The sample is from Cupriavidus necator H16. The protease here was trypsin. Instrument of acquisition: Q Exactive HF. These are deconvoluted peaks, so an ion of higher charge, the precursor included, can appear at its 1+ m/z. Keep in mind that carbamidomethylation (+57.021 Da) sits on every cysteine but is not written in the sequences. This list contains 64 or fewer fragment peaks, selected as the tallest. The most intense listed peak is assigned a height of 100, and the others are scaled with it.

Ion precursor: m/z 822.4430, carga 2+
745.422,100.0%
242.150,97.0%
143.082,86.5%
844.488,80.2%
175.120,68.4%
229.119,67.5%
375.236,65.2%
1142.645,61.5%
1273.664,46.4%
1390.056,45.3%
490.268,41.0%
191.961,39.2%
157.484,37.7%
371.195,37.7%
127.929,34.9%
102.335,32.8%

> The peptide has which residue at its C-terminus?
Arginine (R)

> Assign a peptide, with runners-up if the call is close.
{"AAVEMANLVAALDSLR": "secure, 99%"}

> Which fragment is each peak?
y7 745.422; b3 242.150; b2 143.082; y8 844.488; y1 175.120; internal VE 229.119; y3 375.236; y11 1142.645; y4 490.268; b4 371.195